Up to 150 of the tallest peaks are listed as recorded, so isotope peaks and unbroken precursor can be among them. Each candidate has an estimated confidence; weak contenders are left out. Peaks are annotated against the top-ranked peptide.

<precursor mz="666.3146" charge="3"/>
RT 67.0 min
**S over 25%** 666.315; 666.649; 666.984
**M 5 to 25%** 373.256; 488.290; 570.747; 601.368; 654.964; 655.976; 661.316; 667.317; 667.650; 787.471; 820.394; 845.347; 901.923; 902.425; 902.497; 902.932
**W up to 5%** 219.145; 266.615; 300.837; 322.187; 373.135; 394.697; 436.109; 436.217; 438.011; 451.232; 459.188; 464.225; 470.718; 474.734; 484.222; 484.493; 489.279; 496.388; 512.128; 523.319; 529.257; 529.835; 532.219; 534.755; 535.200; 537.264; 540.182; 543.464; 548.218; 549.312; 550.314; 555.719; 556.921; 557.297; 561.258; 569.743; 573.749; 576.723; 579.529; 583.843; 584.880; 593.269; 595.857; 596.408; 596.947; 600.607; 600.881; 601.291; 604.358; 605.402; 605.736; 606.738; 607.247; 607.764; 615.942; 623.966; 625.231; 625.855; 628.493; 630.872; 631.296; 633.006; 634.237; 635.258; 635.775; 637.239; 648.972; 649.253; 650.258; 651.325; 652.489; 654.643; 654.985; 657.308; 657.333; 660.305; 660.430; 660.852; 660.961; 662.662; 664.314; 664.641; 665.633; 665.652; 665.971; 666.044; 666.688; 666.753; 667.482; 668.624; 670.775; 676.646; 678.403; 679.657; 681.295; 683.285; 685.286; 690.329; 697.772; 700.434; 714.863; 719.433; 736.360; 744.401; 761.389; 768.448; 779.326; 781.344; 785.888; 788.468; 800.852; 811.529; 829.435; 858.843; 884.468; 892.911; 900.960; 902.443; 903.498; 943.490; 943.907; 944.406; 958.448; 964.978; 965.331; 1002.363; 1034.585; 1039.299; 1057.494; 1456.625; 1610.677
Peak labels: 666.649 (prec+++ iso1), 666.984 (prec+++ iso2), 666.315 (prec+++), 667.317 (prec+++ iso3), 820.394 (y_15++), 373.256 (y_3), 488.290 (y_4), 787.471 (y_7), 901.923 (y_16++), 902.932 (y_16++ iso2), 601.368 (y_5), 902.425 (y_16++ iso1), 845.347 (b_8), 700.434 (y_6), 649.253 (b_12++), 788.468 (y_7 iso1), 605.736 (b_11++), 660.305 (prec-H2O+++), 1057.494 (b_10), 470.718 (y_8++), 892.911 (y_16-H2O++), 529.257 (b_10++)
Leading candidate: GHYTEGAELVDSVLDVVR, carrying a calcium ion in place of two protons (+37.947 Da) at an undetermined site (strong, 90%)
Measured neutral mass: 1995.922 Da

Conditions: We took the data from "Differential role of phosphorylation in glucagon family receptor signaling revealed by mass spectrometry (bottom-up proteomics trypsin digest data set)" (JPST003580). Organism: Homo sapiens. Digest: trypsin.